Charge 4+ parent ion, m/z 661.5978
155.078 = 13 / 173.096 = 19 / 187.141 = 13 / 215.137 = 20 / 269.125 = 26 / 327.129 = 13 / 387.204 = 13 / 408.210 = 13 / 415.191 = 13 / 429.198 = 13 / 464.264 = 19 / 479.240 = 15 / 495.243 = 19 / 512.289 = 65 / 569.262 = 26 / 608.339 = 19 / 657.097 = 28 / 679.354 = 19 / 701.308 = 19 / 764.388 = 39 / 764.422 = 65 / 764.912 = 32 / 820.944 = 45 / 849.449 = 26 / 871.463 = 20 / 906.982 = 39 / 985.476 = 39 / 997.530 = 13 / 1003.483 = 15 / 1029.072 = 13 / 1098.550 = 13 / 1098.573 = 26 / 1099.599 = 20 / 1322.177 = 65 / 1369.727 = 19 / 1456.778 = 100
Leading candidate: ATNTQAMIATIASGNVHIISHPGNPK
Chance of being right: 90%
Modifications: none
Formula: C113H187N35O36S
Calculated mass: 2642.3599 Da
Cleavages seen: 9 of 25
Organism: Escherichia coli
Stretches of unproven order: A1-T2, N3-I8, I11-A12, G14-V16, H17-I18, I19-H21, P22-K26
Assignments:
173.096  b2
187.141  int(TI-CO)
215.137  int(TI)
269.125  b3-H2O
387.204  int(AMIA)
415.191  int(NTQA)
512.289  y5
569.262  b6-H2O
657.097  prec-H2O 4+
820.944  y16 2+
849.449  y8
871.463  y17 2+
906.982  y18 2+
985.476  b10-H2O
1003.483  b10
1098.550  b11-H2O
1099.599  y10
1322.177  prec 2+
1369.727  y13
1456.778  y14

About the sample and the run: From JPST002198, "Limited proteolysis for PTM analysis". Proteins were subjected to digestion with trypsin. Spectra from TripleTOF 5600.